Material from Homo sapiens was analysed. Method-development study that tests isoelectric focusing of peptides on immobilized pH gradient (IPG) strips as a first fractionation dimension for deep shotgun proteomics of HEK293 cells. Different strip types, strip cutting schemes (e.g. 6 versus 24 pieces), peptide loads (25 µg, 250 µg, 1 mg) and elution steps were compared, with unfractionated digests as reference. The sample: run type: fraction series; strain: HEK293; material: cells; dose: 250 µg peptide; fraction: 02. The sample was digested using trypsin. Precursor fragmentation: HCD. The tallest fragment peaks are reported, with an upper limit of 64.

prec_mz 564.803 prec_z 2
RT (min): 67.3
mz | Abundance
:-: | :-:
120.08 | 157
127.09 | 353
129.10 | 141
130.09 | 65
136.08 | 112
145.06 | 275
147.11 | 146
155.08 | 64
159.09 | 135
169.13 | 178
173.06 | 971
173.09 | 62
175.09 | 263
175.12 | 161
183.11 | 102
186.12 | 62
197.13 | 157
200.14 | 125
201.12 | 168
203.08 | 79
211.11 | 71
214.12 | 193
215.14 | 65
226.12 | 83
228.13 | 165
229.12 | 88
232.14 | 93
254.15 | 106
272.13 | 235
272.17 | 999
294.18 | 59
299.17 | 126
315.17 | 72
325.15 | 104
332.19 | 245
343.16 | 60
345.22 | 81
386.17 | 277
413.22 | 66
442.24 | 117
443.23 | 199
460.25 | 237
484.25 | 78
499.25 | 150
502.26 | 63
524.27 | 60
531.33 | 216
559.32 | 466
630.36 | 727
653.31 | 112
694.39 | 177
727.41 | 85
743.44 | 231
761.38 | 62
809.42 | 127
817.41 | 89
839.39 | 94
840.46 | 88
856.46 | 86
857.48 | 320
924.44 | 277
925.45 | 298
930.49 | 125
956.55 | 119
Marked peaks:
147.11,y1
332.19,y3
460.25,y4
559.32,y5
630.36,y6
743.44,y7
857.48,y8
956.55,y9
173.06,b1
272.13,b2
386.17,b3
499.25,b4
129.10,y1-H2O
130.09,y1-NH3
200.14,y2-H2O
201.12,y2-NH3
315.17,y3-NH3
442.24,y4-H2O
443.23,y4-NH3
840.46,y8-NH3
145.06,a1
186.12,internal-VN-CO
214.12,internal-VN
228.13,internal-NL
299.17,internal-NLA
413.22,internal-AVQN
ID: [+43.0058]-EVNLAVQNAK
Assignment confidence: 99%
Modifications: carbamylation on the N-terminus; Calculated mass: 1127.5935 Da; Share of listed intensity explained: 52%; Cleavages seen: 8 of 9; Protein match: 4-trimethylaminobutyraldehyde dehydrogenase (ALDH9A1, P49189); Protein positions: 50-59; Observed mass: 1127.591 Da; Order not shown by the fragments: N8-A9
Likely co-fragmented peptide: AMDDYSVIGR [z=2] - y1 175.12, b2 203.08, y2 232.14, y3 345.22, y5 531.33, y6 694.39, y7 809.42, y8 924.44